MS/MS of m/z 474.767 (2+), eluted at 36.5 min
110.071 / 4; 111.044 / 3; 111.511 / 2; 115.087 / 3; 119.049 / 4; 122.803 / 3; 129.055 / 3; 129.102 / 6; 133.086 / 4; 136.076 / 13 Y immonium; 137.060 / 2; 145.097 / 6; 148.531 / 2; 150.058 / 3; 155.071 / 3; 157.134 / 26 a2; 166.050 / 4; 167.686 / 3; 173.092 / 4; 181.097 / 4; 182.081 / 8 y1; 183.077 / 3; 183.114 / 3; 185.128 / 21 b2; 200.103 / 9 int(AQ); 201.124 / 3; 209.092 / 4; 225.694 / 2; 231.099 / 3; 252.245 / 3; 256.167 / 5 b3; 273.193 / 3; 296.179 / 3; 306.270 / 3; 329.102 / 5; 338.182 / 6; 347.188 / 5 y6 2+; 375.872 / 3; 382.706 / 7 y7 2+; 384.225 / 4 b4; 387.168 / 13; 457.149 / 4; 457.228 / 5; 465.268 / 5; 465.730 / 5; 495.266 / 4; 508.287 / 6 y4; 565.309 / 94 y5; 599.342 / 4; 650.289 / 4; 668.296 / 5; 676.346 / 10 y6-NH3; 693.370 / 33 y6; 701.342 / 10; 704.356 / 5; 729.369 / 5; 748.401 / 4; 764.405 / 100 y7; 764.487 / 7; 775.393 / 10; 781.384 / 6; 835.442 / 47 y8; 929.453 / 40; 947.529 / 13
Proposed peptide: LAAQGARVY
P(correct): 0.99
Also possible: none
Cleavages seen: 6 of 8; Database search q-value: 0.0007; Species: Homo sapiens; Order taken from the database: A6-V8

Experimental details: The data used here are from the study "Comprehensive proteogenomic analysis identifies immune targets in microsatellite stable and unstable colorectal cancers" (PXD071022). Material from Homo sapiens was analysed. These peptides were analyzed without prior protease digestion. Instrument used: Orbitrap Ascend.